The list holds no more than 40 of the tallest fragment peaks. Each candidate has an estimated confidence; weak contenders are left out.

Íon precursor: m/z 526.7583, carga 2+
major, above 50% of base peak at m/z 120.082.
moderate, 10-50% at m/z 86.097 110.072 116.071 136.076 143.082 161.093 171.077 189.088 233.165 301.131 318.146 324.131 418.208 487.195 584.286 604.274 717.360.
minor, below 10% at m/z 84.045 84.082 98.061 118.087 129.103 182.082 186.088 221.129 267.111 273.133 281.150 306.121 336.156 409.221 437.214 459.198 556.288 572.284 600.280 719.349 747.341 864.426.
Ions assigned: 118.087 is y1 +V, 281.150 is y2 +Y, 418.208 is y3 +H, 604.274 is y5 +GE, 717.360 is y6 +I, 864.426 is y7 +F, 189.088 is b2 +ST, 336.156 is b3 +F, 171.077 is b2-18, 318.146 is b3-18, 161.093 is a2, 267.111 is int(EH), 273.133 is int(HY-28), 301.131 is int(HY), 306.121 is int(GEH-18), 324.131 is int(GEH), 437.214 is int(IGEH), 487.195 is int(GEHY), 84.045 is imm E-18, 86.097 is imm L/I, 110.072 is imm H, 120.082 is imm F, 136.076 is imm Y
Shortlist:
#1 STFIGEHYV - high, 99%
Modifications: none | Chemical formula: C49H69N11O15 | Monoisotopic mass: 1051.4975 Da | Bonds covered: 6 of 8 | Source protein: Hepatocyte growth factor receptor (MET, P08581) | Location: 1342-1350 | Neutral mass: 1051.502 Da | Stretches of unproven order: S1-T2, G5-E6

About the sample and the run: In terms of species, the sample is from Homo sapiens. The sample: extract: MHC class I immunoprecipitated peptides. The experiment did not involve protease digestion of the sample. Instrument of acquisition: orbitrap.